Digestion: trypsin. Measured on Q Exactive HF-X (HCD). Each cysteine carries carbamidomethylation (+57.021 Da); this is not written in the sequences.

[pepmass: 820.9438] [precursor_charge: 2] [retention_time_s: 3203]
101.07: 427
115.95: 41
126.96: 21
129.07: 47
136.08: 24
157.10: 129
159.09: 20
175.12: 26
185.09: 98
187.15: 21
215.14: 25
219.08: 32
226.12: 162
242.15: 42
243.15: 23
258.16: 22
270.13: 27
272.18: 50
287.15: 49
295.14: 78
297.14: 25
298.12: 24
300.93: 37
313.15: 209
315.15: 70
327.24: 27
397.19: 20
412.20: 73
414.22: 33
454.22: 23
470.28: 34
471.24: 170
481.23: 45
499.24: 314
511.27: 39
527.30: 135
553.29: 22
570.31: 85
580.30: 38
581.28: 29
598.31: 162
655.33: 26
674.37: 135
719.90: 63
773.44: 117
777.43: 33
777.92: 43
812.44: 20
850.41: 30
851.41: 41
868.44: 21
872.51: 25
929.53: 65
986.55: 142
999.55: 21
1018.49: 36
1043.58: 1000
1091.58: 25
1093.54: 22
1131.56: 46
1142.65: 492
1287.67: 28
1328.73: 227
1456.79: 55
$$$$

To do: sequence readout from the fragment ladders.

A neutral mass of 1639.873 Da follows from the precursor at m/z 820.9438 with charge 2+.

The y series goes from the C-terminus, and its starting value is water plus a proton (19.018):
y1 175.12: +156.10 = R
y2 272.18: +97.06 = P
y4 470.28: +198.10 = tentatively P + T, order unknown
y5 527.30: +57.02 = G
y6 674.37: +147.07 = F
y7 773.44: +99.07 = V
y8 872.51: +99.07 = V
y9 929.53: +57.02 = G
y10 986.55: +57.02 = G
y11 1043.58: +57.03 = G
y12 1142.65: +99.07 = V
y13 1328.73: +186.08 = W
y14 1456.79: +128.06 = Q
Final y -> MH+: 184.09 = tentatively P + S, order unknown

b series, read from the N-terminus, starting from a proton (1.007):
b2 185.09: +184.08 = tentatively P + S, order unknown
b3 313.15: +128.06 = Q
b4 499.24: +186.09 = W
b5 598.31: +99.07 = V
b6 655.33: +57.02 = G
b? 868.44: +213.11 = tentatively G + R, or N + V, order unknown

These singly charged ions give only part of the sequence: (184.08 Da)QWVGGGVVFG(198.10 Da)PR.

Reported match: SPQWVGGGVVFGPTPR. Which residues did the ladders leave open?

184.08 = SP (calculated 184.085)
198.10 = PT (calculated 198.100)
Whole peptide: calculated 1639.847 Da, measured 1639.873.

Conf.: near certain, 99%
Peak annotations: imm Q 101.07; a(2) 157.10; imm W 159.09; y(1) 175.12; b(2) 185.09; int. PQ 226.12; y(2) 272.18; int. QW-CO 287.15; b(3)-H2O 295.14; b(3) 313.15; int. QW 315.15; int. PQW 412.20; int. QWV 414.22; y(4) 470.28; a(4) 471.24; b(4)-H2O 481.23; b(4) 499.24; int. PQWV 511.27; y(5) 527.30; a(5) 570.31; b(5)-H2O 580.30; b(5)-NH3 581.28; b(5) 598.31; b(6) 655.33; y(6) 674.37; y(14)-H2O^2 719.90; y(7) 773.44; y(15)^2 777.43; y(15)^2 iso1 777.92; b(9)-NH3 851.41; b(9) 868.44; y(8) 872.51; y(9) 929.53; y(10) 986.55; y(11) 1043.58; y(12) 1142.65; y(13) 1328.73; y(14) 1456.79